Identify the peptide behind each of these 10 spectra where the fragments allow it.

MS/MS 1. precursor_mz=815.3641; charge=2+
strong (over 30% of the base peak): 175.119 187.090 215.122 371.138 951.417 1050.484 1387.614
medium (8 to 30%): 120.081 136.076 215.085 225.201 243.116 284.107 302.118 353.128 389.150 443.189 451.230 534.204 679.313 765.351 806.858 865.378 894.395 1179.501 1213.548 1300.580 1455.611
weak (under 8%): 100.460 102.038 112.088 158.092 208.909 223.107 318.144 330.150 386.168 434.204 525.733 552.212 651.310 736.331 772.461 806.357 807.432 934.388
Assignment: unknown

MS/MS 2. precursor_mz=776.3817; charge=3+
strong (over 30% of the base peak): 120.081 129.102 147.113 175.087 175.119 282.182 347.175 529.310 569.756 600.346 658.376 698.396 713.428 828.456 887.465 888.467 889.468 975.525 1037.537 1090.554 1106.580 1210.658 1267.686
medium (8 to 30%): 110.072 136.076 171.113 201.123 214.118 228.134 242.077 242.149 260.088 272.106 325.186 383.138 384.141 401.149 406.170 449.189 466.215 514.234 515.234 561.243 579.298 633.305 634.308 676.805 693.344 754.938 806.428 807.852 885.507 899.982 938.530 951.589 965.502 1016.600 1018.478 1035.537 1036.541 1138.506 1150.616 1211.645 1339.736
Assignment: (carb)-REHINLGC(cam)DVDFDIAGPSIR [favoured, 70%]
Identified fragments: immonium H at 110.07, immonium F at 120.08, y1 at 175.12, y4-NH3(2+) at 228.13, IAG internal at 242.15, b5(2+) at 347.18, b3-NH3 at 449.19, b3 at 466.22, y5 at 529.31, b9-NH3(2+) at 561.24, b9(2+) at 569.76, b4 at 579.30, y6 at 600.35, b11(2+) at 676.81, b5 at 693.34, y7 at 713.43, b6 at 806.43, b13(2+) at 807.85, y8 at 828.46, y9 at 975.53, y10 at 1090.55, b9 at 1138.51

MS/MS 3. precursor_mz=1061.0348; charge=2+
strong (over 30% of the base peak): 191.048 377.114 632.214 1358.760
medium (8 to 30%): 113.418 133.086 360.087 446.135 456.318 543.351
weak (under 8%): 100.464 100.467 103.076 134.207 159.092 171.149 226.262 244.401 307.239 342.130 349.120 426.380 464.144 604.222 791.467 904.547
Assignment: (carb)-M(ox)GESWIPEDLLTFSPVLK [uncertain, 40%]
Identified fragments: immonium W at 159.09, b1 at 191.05, PED internal at 342.13, a3 at 349.12, b3 at 377.11, b4-H2O at 446.14, y4 at 456.32, b4 at 464.14, y5 at 543.35, b5-H2O at 632.21, y7 at 791.47, y8 at 904.55, y12 at 1358.76

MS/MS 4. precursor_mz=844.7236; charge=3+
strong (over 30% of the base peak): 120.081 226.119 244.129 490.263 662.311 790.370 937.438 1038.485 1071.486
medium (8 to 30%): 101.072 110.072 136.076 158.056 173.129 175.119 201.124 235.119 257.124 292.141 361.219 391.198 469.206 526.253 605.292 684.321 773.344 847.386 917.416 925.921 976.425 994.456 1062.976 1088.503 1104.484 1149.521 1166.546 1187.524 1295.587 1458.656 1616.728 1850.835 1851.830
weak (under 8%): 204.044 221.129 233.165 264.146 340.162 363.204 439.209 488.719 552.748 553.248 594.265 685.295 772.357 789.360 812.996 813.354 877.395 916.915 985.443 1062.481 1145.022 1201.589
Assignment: (carb)-SLFPGHPHSAYEQTFQGDESVR [probable, 90%]
Modified residues: carbamylation on the N-terminus; Formula: C111H158N32O37; Matched intensity: 82%; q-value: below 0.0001
Identified fragments: immonium Q at 101.07, immonium H at 110.07, immonium F at 120.08, immonium Y at 136.08, y1 at 175.12, b2-H2O at 226.12, HP internal at 235.12, b2 at 244.13, PGH internal at 292.14, y3 at 361.22, a3 at 363.20, b3 at 391.20, FPGH internal at 439.21, y4 at 490.26, PGHPH internal at 526.25, y5 at 605.29, y6 at 662.31, PHSAYE internal at 685.30, y7-H2O at 772.36, y7-NH3 at 773.34, b14-H2O(2+) at 789.36, y7 at 790.37, y15(2+) at 877.40, y16-H2O(2+) at 916.92, y16-NH3(2+) at 917.42, y16(2+) at 925.92, y8 at 937.44, y17-H2O(2+) at 985.44, y17(2+) at 994.46, y9 at 1038.49, y19-H2O(2+) at 1062.48, y19-NH3(2+) at 1062.98, y19(2+) at 1071.49, y20(2+) at 1145.02, y10-NH3 at 1149.52, y10 at 1166.55, y11 at 1295.59, y12 at 1458.66, y14 at 1616.73, y16 at 1850.84, y16 M+1 at 1851.83

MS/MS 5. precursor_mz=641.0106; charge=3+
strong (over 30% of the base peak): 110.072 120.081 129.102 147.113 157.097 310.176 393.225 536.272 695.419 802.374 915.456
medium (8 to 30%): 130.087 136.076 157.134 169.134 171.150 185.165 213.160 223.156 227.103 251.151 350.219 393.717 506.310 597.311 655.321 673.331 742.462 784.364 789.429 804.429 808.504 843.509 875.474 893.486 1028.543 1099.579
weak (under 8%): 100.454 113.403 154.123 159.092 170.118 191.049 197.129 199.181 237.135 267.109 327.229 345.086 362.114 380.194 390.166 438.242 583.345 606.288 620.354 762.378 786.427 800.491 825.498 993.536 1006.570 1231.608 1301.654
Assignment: (carb)-LVHINTTALLEHPEYK [probable, 85%]
Modified residues: carbamylation on the N-terminus; Formula: C87H137N23O26; Matched intensity: 65%; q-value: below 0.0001
Identified fragments: immonium H at 110.07, a1 at 129.10, y1-NH3 at 130.09, immonium Y at 136.08, y1 at 147.11, b1 at 157.10, HI-CO internal at 223.16, PE internal at 227.10, VH internal at 237.14, HI internal at 251.15, EH internal at 267.11, y2 at 310.18, VHI internal at 350.22, LEH internal at 380.19, PEY internal at 390.17, b3 at 393.23, b8-H2O(2+) at 438.24, b4 at 506.31, y4 at 536.27, b5 at 620.35, y5-H2O at 655.32, y5 at 673.33, y6-H2O at 784.36, y6 at 802.37, b8-H2O at 875.47, b8 at 893.49, y7 at 915.46, b9 at 1006.57, y8 at 1028.54, y9 at 1099.58

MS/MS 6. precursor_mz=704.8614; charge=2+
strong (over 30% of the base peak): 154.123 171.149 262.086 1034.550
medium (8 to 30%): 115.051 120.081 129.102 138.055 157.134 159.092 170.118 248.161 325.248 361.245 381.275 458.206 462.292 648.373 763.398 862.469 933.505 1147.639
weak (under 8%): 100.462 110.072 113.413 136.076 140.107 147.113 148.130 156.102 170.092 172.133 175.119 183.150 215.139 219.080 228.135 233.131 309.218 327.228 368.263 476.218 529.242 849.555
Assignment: (carb)-AM(ox)LTAVDWTLTK [probable, 90%]
Modified residues: carbamylation on the N-terminus and oxidation on M2; Formula: C62H101N15O20S; Matched intensity: 55%; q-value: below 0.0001
Identified fragments: b1 at 115.05, y1-H2O at 129.10, y1 at 147.11, immonium W at 159.09, LT internal at 215.14, y2 at 248.16, b2 at 262.09, y3 at 361.25, b4-H2O at 458.21, y4 at 462.29, b4 at 476.22, b5-H2O at 529.24, y5 at 648.37, y6 at 763.40, y7 at 862.47, y8 at 933.51, y9 at 1034.55, y10 at 1147.64

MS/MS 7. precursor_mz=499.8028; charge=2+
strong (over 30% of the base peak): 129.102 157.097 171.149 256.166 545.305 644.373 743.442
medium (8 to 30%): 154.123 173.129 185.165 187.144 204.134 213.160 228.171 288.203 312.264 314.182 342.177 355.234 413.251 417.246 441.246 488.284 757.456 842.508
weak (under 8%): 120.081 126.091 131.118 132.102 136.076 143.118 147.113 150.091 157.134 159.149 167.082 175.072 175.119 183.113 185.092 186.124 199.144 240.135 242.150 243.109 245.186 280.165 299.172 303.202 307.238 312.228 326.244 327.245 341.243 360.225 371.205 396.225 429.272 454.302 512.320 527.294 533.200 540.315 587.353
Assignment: (carb)-LVVVGAGGVGK [probable, 90%]
Modified residues: carbamylation on the N-terminus; Formula: C44H79N13O13; Matched intensity: 68%; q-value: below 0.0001
Identified fragments: a1 at 129.10, y1 at 147.11, b1 at 157.10, VV-CO internal at 171.15, y2-H2O at 186.12, VV internal at 199.14, y2 at 204.13, a2 at 228.17, GAGG internal at 243.11, b2 at 256.17, y3 at 303.20, b3 at 355.23, y4 at 360.23, y5 at 417.25, b4 at 454.30, y6 at 488.28, y7 at 545.31, y8 at 644.37, y9 at 743.44, y10 at 842.51

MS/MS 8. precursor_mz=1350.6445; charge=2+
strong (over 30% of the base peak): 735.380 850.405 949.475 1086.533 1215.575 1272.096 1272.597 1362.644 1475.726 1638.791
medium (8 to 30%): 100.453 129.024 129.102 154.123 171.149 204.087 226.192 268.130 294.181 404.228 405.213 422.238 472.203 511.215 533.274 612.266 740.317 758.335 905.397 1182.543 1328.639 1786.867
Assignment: QTQDWVLQSFEETRDPAM(ox)VQFK via the M+1 peak [uncertain, 60%]
Identified fragments: y1-H2O at 129.10, y2 at 294.18, y3-H2O at 404.23, y3-NH3 at 405.21, y3 at 422.24, b6 at 758.34, b9 at 1086.53, b10-H2O at 1215.58, b11 at 1362.64

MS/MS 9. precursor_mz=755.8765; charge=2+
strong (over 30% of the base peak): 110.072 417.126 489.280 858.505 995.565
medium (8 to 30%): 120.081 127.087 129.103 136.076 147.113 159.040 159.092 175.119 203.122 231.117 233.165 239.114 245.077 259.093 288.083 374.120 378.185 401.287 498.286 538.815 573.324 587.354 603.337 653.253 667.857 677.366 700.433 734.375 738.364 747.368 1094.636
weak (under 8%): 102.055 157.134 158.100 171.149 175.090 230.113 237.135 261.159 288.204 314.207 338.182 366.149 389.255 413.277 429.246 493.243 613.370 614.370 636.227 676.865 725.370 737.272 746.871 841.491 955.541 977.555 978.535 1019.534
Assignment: (carb)-DEEVHTGLGELLR [probable, 90%]
Modified residues: carbamylation on the N-terminus; Formula: C63H103N19O24; Matched intensity: 65%; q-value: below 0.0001
Identified fragments: immonium E at 102.06, immonium H at 110.07, b1 at 159.04, y1 at 175.12, VH internal at 237.14, HT internal at 239.11, EE internal at 259.09, b2 at 288.08, y2 at 288.20, VHT internal at 338.18, y3 at 401.29, b3 at 417.13, y9-H2O(2+) at 489.28, y9(2+) at 498.29, y10-H2O(2+) at 538.82, y5 at 587.35, y11-H2O(2+) at 603.34, b5 at 653.25, y12-H2O(2+) at 667.86, y12(2+) at 676.87, y6 at 700.43, p-H2O(2+) at 746.87, p-NH3(2+) at 747.37, y8 at 858.51, y9-H2O at 977.56, y9-NH3 at 978.54, y9 at 995.57, y10 at 1094.64

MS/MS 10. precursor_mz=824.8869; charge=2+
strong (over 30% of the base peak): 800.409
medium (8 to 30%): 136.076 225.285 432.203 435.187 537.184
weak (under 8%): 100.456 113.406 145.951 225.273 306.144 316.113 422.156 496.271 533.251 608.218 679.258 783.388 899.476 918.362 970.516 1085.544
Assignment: (carb)-VYEEDAVPGLTPC(cam)R [probable, 90%]
Modified residues: carbamylation on the N-terminus and carbamidomethylation on C13; Formula: C70H109N19O25S; Matched intensity: 82%; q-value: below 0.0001
Identified fragments: immonium Y at 136.08, b2 at 306.14, EDA internal at 316.11, YEE internal at 422.16, y3 at 432.20, b3 at 435.19, y4 at 533.25, YEED internal at 537.18, b5 at 679.26, y7-NH3 at 783.39, y7 at 800.41, y8 at 899.48, y9 at 970.52, y10 at 1085.54

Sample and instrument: Sample origin: Mus musculus. A biotinylated, photoreactive chemoproteomics probe mimicking the osteogenic oxysterol 20(S)-hydroxycholesterol was used to map its protein interactors in membranes of living mouse fibroblasts. Probe pulldowns with competition by 20(S)-hydroxycholesterol and related sterols were quantified by TMT multiplexing or label-free analysis. Sample details: strain: NIH3T3; material: cell lysate; extract: biotinylated 20(S)-hydroxycholesterol probe pulldown. Protease: trypsin. Tandem mass spectra were obtained by HCD.